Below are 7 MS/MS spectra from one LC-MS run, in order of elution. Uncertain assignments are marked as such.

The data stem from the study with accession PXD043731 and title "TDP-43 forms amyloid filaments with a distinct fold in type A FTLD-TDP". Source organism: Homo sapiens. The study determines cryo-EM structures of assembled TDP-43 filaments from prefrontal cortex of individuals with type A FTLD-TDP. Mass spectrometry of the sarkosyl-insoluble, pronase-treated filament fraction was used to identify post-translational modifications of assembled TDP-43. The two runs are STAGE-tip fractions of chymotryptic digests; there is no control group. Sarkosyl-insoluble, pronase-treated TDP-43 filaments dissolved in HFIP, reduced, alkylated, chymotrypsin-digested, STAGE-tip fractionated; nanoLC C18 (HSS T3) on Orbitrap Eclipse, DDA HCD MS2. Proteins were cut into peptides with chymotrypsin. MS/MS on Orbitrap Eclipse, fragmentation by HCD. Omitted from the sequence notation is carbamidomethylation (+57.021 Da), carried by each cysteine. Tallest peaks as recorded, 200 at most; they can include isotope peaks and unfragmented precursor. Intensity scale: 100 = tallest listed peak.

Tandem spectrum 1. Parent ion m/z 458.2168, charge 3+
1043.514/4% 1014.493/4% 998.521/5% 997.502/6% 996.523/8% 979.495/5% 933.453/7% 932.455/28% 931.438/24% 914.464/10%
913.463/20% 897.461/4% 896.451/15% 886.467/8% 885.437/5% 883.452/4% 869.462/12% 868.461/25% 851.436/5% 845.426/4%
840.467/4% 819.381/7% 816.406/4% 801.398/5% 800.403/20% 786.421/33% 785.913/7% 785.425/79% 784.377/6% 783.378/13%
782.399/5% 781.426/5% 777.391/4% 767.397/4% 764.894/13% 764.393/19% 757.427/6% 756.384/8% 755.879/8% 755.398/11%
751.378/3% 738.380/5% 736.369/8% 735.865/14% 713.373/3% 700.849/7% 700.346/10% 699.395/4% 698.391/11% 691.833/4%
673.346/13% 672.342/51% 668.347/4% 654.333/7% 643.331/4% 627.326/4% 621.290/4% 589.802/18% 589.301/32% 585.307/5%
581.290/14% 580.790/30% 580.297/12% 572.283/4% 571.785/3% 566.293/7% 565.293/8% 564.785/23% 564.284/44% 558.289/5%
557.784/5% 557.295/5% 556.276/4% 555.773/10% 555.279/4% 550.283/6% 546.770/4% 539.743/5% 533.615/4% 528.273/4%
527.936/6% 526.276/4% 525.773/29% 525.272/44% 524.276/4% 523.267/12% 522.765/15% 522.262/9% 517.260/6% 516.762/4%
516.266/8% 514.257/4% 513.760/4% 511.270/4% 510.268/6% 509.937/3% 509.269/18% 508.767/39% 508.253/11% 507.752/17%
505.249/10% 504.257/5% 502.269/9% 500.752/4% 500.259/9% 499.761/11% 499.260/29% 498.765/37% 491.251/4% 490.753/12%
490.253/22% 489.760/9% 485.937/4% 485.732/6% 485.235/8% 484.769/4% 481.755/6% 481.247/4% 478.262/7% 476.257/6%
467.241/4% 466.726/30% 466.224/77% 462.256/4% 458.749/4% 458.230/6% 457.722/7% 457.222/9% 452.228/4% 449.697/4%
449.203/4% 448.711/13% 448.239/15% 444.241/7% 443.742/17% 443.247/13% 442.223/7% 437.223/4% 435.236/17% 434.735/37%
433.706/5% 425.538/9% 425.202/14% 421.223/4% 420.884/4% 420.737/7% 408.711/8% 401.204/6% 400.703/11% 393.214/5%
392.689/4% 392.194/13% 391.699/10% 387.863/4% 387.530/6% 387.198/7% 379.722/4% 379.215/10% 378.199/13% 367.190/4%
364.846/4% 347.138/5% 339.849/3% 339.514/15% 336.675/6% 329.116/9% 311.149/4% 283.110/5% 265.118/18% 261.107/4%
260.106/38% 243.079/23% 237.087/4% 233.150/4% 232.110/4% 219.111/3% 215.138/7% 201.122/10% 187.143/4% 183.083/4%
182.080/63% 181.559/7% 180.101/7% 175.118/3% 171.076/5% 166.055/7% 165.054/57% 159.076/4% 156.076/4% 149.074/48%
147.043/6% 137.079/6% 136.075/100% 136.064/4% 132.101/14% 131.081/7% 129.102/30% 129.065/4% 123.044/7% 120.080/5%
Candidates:
- MQSGRKGADIM(+15.99)Y | 0.99
Precursor error: +0.8 ppm | Residues the ladder does not order: M1-Q2, G4-A8
Ion assignments:
* 136.075 = Y immonium
* 466.224 = b(9)²⁺
* 182.080 = y(1)
* 260.106 = b(2)
* 466.726 = b(9)²⁺+i
* 931.438 = b(9)
* 243.079 = b(2)-NH3
* 265.118 = y(2)-CH4SO
* 522.765 = b(10)²⁺
* 378.199 = y(3)-CH4SO
* 523.267 = b(10)²⁺+i
* 329.116 = y(2)
* 408.711 = b(8)²⁺
* 137.079 = Y immonium+i
* 347.138 = b(3)
* 816.406 = b(8)
* 183.083 = y(1)+i
* 621.290 = y(6)-CH4SO
* 261.107 = b(2)+i
* 232.110 = a(2)

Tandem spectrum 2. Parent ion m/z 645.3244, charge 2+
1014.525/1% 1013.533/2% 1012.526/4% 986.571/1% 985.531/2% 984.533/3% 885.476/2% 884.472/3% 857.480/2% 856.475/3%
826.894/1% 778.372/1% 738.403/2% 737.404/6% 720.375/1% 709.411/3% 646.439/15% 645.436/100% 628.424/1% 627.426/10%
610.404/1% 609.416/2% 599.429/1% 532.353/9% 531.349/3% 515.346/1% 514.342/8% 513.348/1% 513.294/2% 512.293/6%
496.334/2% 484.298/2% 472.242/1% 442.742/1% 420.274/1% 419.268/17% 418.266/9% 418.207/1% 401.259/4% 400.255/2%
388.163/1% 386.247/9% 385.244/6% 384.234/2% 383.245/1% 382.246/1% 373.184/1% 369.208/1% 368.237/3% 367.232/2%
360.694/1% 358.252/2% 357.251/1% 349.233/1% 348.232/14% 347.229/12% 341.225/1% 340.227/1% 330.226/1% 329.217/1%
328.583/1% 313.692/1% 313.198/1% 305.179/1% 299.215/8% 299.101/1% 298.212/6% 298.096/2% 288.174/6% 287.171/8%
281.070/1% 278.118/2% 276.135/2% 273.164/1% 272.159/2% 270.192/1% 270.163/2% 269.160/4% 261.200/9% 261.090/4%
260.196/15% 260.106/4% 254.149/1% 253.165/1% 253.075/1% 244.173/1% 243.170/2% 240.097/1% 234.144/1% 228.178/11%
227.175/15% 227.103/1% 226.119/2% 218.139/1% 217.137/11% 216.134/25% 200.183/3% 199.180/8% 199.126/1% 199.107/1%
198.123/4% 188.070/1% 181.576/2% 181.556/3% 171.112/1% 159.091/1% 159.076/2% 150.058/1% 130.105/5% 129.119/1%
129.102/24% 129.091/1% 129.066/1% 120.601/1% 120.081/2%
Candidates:
- LRNQPQFQQM | 0.90
Precursor error: -0.3 ppm | Species: Homo sapiens | Residues the ladder does not order: L1-R2
Ion assignments:
* 512.293 = b(4)
* 737.404 = b(6)
* 260.106 = y(2)-H2O
* 1012.526 = b(8)
* 261.090 = y(2)-NH3
* 884.472 = b(7)
* 984.533 = a(8)
* 856.475 = a(7)
* 709.411 = a(6)
* 857.480 = a(7)+i
* 885.476 = b(7)+i
* 278.118 = y(2)
* 484.298 = a(4)
* 120.081 = F immonium
* 985.531 = a(8)+i
* 1013.533 = b(8)+i
* 513.294 = b(4)+i
* 384.234 = b(3)
* 738.403 = b(6)+i
* 150.058 = y(1)
* 253.165 = b(2)-NH3
* 442.742 = b(7)²⁺
* 270.192 = b(2)
* 305.179 = b(5)²⁺
* 720.375 = b(6)-NH3
* 360.694 = b(6)-NH3²⁺
* 388.163 = y(3)-H2O
* 369.208 = b(6)²⁺

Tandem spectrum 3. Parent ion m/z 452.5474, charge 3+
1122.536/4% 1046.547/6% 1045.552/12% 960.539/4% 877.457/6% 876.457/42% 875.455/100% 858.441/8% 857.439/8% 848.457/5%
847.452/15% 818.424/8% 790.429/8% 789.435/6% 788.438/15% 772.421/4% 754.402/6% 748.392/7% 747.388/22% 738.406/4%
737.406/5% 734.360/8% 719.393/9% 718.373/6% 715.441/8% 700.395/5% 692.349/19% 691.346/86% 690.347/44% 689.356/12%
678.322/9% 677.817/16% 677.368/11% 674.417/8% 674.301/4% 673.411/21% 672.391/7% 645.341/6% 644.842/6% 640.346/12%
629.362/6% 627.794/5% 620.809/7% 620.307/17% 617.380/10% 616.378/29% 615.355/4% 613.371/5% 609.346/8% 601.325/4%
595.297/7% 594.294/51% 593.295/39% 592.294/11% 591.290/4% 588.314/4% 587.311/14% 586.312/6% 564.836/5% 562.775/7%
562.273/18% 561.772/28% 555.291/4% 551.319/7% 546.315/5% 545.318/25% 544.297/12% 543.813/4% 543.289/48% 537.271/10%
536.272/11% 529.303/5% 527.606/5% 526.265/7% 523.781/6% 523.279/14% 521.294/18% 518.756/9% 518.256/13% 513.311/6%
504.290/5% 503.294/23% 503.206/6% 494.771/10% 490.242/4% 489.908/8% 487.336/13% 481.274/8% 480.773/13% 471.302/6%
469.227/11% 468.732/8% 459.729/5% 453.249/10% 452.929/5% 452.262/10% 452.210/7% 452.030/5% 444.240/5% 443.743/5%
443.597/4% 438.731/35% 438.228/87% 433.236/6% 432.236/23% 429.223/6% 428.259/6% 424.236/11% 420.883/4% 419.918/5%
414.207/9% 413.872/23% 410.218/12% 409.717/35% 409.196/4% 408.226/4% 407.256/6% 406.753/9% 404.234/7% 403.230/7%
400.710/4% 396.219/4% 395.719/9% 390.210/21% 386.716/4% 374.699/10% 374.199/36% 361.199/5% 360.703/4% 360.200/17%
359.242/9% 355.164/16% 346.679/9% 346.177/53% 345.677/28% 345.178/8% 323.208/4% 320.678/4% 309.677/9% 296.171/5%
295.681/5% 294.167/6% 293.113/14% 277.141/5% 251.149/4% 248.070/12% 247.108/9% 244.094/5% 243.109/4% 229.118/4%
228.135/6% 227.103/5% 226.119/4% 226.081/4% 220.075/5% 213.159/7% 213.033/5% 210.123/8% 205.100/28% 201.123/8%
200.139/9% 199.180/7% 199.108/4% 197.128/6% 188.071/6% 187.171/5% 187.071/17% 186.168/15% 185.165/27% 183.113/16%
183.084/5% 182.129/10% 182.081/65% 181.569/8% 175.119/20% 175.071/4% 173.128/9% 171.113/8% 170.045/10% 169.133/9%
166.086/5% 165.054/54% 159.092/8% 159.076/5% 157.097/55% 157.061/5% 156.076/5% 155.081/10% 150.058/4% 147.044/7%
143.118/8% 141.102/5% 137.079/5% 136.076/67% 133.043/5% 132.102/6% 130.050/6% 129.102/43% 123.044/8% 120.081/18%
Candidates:
- TMSCSDKIARW with an M+1 precursor | 0.90
Species: Homo sapiens | Residues the ladder does not order: T1-M2, C4-S5, A9-R10
Ion assignments:
* 561.772 = y(9)²⁺
* 205.100 = y(1)
* 545.318 = y(4)
* 432.236 = y(3)
* 673.411 = y(5)
* 562.273 = y(9)²⁺+i
* 677.817 = precursor²⁺
* 788.438 = y(6)
* 518.256 = y(8)²⁺
* 518.756 = y(8)²⁺+i
* 678.322 = precursor²⁺+i
* 159.092 = W immonium
* 674.417 = y(5)+i
* 562.775 = y(9)²⁺+2i
* 452.210 = precursor³⁺
* 789.435 = y(6)+i
* 433.236 = y(3)+i
* 133.043 = C(cam) immonium
* 1122.536 = y(9)

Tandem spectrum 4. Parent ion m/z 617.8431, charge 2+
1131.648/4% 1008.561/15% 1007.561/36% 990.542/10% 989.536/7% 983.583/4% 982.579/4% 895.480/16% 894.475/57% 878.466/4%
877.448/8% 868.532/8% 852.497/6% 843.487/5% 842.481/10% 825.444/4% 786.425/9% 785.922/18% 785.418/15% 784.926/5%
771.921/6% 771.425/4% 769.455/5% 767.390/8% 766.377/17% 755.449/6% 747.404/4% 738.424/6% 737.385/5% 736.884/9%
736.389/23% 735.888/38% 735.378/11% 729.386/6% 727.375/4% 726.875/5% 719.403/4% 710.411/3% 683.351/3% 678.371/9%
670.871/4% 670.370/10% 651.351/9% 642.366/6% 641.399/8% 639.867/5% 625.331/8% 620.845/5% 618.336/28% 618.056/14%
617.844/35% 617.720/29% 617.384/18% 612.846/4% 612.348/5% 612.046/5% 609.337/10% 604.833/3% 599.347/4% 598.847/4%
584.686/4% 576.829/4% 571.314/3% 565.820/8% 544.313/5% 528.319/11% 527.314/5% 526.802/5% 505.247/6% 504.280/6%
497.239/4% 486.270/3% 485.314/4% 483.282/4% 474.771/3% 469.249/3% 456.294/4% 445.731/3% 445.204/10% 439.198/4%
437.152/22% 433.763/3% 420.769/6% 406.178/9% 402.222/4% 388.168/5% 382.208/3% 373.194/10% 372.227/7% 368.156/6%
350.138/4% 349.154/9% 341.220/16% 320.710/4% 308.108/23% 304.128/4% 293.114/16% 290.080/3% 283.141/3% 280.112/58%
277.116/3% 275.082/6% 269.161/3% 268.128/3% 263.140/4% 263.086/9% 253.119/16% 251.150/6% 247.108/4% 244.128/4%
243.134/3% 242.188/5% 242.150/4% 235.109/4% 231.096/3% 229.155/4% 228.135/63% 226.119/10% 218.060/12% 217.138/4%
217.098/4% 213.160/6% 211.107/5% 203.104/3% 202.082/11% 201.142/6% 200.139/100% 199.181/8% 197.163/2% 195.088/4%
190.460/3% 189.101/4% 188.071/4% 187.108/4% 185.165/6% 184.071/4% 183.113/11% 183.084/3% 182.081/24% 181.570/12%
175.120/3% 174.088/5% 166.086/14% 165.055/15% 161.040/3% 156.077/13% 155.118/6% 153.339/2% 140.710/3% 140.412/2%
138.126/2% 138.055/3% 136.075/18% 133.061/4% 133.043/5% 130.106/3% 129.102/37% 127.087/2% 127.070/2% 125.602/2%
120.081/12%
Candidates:
- NLIKDKGVNSF | 0.99
Precursor error: -0.1 ppm | Species: Homo sapiens | Residues the ladder does not order: N1-L2, K6-G7
Ion assignments:
* 200.139 = a(2)
* 228.135 = b(2)
* 894.475 = y(8)
* 1007.561 = y(9)
* 617.844 = precursor²⁺
* 766.377 = y(7)
* 341.220 = b(3)
* 895.480 = y(8)+i
* 253.119 = y(2)
* 1008.561 = y(9)+i
* 166.086 = y(1)
* 120.081 = F immonium
* 990.542 = y(9)-NH3
* 609.337 = precursor-NH3²⁺
* 349.154 = y(3)-H2O
* 651.351 = y(6)
* 877.448 = y(8)-NH3
* 868.532 = b(8)
* 989.536 = y(9)-H2O
* 372.227 = KDK internal
* 504.280 = y(9)²⁺
* 201.142 = a(2)+i
* 505.247 = y(5)-H2O
* 211.107 = b(2)-NH3
* 526.802 = b(10)-NH3²⁺
* 769.455 = b(7)
* 982.579 = b(9)
* 235.109 = y(2)-H2O
* 485.314 = IKDK internal
* 483.282 = b(9)-NH3²⁺
* 350.138 = y(3)-NH3
* 983.583 = b(9)+i

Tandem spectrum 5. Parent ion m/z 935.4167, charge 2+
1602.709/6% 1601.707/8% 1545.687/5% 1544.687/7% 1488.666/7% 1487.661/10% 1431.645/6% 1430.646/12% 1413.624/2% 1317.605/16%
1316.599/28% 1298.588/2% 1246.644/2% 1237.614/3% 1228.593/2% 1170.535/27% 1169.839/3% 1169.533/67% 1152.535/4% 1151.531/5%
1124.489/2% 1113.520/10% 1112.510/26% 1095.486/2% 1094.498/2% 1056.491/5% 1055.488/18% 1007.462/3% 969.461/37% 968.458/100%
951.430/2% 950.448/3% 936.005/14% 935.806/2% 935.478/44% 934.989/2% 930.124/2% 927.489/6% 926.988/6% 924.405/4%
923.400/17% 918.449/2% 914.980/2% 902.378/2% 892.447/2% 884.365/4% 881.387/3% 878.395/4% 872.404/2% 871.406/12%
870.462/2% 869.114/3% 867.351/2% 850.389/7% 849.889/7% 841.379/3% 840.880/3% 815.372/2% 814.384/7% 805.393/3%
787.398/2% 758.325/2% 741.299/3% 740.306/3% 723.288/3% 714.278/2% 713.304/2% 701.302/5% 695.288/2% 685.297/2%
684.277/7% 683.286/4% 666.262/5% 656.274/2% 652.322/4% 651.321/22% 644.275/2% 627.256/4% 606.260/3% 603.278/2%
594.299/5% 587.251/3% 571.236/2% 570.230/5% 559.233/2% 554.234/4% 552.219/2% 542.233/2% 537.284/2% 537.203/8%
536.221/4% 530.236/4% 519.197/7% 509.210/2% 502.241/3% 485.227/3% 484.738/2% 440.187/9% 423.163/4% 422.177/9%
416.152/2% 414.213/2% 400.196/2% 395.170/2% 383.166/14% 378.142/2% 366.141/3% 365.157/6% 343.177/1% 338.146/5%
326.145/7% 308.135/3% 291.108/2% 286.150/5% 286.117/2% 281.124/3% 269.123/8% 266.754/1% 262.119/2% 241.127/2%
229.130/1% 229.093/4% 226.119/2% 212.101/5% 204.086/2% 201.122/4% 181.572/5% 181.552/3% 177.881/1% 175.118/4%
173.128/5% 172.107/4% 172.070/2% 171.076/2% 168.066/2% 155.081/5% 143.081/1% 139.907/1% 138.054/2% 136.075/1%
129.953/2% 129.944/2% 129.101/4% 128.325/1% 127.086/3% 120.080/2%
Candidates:
- GGGPGGGNFGGSPGYGGGR(+28.03)GGY | 0.80
- something else | 0.20
Ion assignments:
* 968.458 = y(10)
* 1169.533 = y(13)
* 969.461 = y(10)+i
* 1316.599 = y(14)
* 1170.535 = y(13)+i
* 1112.510 = y(12)
* 651.321 = y(7)
* 1055.488 = y(11)
* 1317.605 = y(14)+i
* 383.166 = b(6)
* 871.406 = y(9)
* 1430.646 = y(15)
* 1487.661 = y(16)
* 1113.520 = y(12)+i
* 422.177 = b(7)-H2O
* 440.187 = b(7)
* 1601.707 = y(18)
* 269.123 = b(4)
* 537.203 = b(8)-NH3
* 684.277 = b(9)-NH3
* 1488.666 = y(16)+i
* 849.889 = y(19)²⁺
* 814.384 = y(8)
* 326.145 = b(5)
* 850.389 = y(19)²⁺+i
* 1544.687 = y(17)
* 1431.645 = y(15)+i
* 1602.709 = y(18)+i
* 365.157 = b(6)-H2O
* 701.302 = b(9)
* 155.081 = GP internal
* 1056.491 = y(11)+i
* 1151.531 = y(13)-H2O
* 594.299 = y(6)
* 1545.687 = y(17)+i
* 212.101 = GGP internal
* 536.221 = b(8)-H2O
* 884.365 = b(12)-H2O
* 878.395 = y(20)²⁺
* 683.286 = b(9)-H2O
* 652.322 = y(7)+i
* 554.234 = b(8)
* 229.093 = GGN internal
* 530.236 = PGGGNF internal
* 1152.535 = y(13)-H2O+i
* 841.379 = y(19)-NH3²⁺
* 308.135 = b(5)-H2O
* 127.086 = GP-CO internal
* 840.880 = y(19)-H2O²⁺
* 741.299 = b(10)-NH3
* 740.306 = b(10)-H2O
* 872.404 = y(9)+i
* 241.127 = a(4)
* 902.378 = b(12)
* 1298.588 = y(14)-H2O
* 951.430 = y(10)-NH3
* 1094.498 = y(12)-H2O
* 1413.624 = y(15)-NH3
* 172.070 = b(3)
* 1095.486 = y(12)-NH3
* 537.284 = y(5)
* 758.325 = b(10)
* 286.117 = GGGN internal
* 120.080 = F immonium
* 262.119 = NF internal
* 136.075 = Y immonium

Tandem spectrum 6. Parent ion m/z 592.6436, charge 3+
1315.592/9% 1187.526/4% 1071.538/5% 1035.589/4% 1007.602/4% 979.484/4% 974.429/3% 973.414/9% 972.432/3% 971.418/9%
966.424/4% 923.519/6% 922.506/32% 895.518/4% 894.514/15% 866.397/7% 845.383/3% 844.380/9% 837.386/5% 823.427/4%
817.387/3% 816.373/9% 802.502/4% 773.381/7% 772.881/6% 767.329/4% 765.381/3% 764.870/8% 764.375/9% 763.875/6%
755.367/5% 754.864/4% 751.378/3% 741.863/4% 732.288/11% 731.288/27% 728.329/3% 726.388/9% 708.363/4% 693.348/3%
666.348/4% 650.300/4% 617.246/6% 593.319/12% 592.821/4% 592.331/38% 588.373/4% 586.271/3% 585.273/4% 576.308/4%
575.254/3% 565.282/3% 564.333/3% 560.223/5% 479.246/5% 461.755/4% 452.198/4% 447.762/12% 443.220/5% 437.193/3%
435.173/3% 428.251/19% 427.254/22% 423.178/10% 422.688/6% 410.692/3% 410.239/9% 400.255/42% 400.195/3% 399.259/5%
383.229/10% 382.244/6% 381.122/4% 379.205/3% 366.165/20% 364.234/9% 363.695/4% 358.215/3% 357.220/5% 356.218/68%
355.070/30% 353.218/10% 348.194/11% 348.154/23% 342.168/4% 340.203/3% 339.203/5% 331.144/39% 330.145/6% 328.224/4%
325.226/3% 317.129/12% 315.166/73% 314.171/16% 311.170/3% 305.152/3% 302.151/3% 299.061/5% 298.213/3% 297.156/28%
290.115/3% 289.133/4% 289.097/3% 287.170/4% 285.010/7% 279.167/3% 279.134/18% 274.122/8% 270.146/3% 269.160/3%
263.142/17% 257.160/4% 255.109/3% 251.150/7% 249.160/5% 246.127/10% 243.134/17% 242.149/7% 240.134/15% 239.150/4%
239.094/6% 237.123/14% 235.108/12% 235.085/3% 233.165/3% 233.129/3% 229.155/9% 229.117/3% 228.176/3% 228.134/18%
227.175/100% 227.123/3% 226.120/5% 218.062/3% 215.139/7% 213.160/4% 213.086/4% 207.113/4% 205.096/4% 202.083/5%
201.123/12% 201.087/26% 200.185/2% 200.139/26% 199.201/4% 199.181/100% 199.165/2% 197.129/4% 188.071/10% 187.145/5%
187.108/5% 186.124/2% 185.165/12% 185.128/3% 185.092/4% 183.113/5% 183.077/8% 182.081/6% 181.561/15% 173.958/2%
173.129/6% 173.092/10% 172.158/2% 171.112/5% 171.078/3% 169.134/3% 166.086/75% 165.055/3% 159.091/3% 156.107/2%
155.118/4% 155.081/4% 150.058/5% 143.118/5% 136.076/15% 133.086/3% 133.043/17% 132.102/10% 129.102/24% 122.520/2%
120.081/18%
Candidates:
- DRCQGNLETLQKTVL with an M+1 precursor | 0.90
Species: Homo sapiens | Residues the ladder does not order: D1-Q4, T9-L10, K12-T13
Ion assignments:
* 731.288 = b(6)
* 133.043 = C(cam) immonium
* 732.288 = b(6)+i
* 132.102 = y(1)
* 764.375 = b(13)-NH3²⁺
* 1315.592 = b(11)
* 816.373 = a(7)
* 973.414 = b(8)
* 844.380 = b(7)
* 764.870 = b(13)-NH3²⁺+i
* 773.381 = b(13)²⁺+i
* 617.246 = b(5)
* 772.881 = b(13)²⁺
* 422.688 = b(7)²⁺
* 763.875 = b(13)-H2O²⁺
* 560.223 = b(4)
* 213.160 = y(2)-H2O
* 588.373 = y(5)
* 802.502 = y(7)
* 585.273 = b(10)-H2O²⁺
* 1187.526 = b(10)
* 845.383 = b(7)+i
* 255.109 = b(2)-NH3

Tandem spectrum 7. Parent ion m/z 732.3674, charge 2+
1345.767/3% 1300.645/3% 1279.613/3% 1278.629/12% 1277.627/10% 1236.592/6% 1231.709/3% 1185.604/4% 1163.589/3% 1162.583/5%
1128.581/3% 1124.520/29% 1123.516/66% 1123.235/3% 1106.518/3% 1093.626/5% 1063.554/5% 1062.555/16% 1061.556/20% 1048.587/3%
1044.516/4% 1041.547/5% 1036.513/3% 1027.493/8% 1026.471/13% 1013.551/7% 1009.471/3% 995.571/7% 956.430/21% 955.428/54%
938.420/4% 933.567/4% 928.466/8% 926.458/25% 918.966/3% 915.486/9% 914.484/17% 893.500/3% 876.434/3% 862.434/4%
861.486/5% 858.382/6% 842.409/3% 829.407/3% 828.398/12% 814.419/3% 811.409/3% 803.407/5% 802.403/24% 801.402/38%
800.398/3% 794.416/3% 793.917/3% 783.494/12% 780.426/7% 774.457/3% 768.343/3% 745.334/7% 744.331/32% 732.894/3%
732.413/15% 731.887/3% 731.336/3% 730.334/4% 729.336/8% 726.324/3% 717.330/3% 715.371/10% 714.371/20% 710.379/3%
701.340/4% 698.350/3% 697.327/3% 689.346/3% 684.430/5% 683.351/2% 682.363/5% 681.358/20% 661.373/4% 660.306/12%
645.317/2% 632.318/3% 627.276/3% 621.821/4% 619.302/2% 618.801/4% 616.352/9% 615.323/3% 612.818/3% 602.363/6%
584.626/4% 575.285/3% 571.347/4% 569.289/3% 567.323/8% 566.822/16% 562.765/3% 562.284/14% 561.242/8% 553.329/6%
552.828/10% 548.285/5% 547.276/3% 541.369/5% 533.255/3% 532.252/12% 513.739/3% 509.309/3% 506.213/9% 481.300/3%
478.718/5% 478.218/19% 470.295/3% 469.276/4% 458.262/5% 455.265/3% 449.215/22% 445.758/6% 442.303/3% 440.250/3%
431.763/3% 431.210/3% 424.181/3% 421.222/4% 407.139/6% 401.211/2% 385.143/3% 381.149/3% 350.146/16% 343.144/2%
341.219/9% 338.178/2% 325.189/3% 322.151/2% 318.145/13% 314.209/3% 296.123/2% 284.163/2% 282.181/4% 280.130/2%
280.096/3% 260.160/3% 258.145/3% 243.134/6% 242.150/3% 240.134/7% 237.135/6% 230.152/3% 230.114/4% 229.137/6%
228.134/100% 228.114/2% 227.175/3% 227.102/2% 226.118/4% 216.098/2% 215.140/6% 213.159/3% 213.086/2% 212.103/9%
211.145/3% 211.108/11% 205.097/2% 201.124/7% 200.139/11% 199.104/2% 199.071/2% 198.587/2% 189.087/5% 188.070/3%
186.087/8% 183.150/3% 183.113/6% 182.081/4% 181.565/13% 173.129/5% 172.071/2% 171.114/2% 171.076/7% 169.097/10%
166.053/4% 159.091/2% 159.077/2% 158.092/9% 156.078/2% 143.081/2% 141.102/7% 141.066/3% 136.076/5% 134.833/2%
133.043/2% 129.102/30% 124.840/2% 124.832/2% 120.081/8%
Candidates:
- INLPAPNPDHVGGY | 0.99
Precursor error: -0.2 ppm | Species: Homo sapiens | Residues the ladder does not order: I1-N2, P8-D9, H10-V11
Ion assignments:
* 228.134 = b(2)
* 1123.516 = y(11)
* 955.428 = y(9)
* 744.331 = y(7)
* 1124.520 = y(11)+i
* 449.215 = PDHV internal
* 956.430 = y(9)+i
* 478.218 = y(9)²⁺
* 350.146 = PDH internal
* 1026.471 = y(10)
* 532.252 = y(5)
* 660.306 = PNPDHV internal
* 200.139 = a(2)
* 211.108 = b(2)-NH3
* 341.219 = b(3)
* 561.242 = PNPDH internal
* 745.334 = y(7)+i
* 858.382 = y(8)
* 1236.592 = y(12)
* 229.137 = b(2)+i
* 136.076 = Y immonium
* 478.718 = y(9)²⁺+i
* 282.181 = LPA internal
* 182.081 = y(1)
* 618.801 = y(12)²⁺
* 726.324 = y(7)-H2O
* 513.739 = y(10)²⁺
* 424.181 = PNPD internal
* 325.189 = NLP internal
* 509.309 = b(5)
* 533.255 = y(5)+i
* 619.302 = y(12)²⁺+i
* 296.123 = y(3)